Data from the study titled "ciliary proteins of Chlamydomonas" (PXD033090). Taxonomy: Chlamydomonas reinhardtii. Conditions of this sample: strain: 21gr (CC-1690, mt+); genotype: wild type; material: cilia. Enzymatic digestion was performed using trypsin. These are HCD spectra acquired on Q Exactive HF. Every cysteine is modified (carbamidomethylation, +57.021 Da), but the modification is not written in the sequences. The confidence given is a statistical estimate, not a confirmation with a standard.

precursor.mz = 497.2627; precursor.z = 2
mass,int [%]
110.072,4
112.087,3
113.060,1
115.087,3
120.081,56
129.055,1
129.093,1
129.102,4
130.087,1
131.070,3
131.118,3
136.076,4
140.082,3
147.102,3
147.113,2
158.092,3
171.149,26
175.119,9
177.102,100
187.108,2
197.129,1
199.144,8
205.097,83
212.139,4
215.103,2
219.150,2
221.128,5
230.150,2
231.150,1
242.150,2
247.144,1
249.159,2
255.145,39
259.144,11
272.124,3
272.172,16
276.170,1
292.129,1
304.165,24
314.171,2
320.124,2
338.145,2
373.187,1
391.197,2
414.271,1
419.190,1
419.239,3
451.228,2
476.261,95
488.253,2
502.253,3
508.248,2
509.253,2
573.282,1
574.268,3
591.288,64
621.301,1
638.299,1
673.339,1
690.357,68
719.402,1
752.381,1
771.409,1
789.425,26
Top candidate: GFVVDGFPR
Confidence: near certain, 99%
Modifications: none
Formula: C47H68N12O12
Calculated mass: 992.5080 Da
Matched intensity: 88%
Bond coverage: 7 of 8
Taxon: Chlamydomonas reinhardtii
Precursor neutral mass: 992.511 Da
Order taken from the database: G1-F2
Peak identities: 112.087: imm R-NH3, 120.081: imm F, 158.092: y1-NH3, 171.149: internal VV-CO, 175.119: y1, 177.102: a2, 187.108: internal VD-CO, 199.144: internal VV, 205.097: b2, 215.103: internal VD, 219.150: internal FV-CO, 247.144: internal FV, 255.145: y2-NH3, 272.124: internal VDG, 272.172: y2, 276.170: a3, 304.165: b3, 314.171: internal VVD, 320.124: internal DGF, 419.190: internal VDGF, 419.239: y3, 476.261: y4, 488.253: precursor-H2O(2+), 573.282: y5-H2O, 591.288: y5, 690.357: y6, 771.409: y7-H2O, 789.425: y7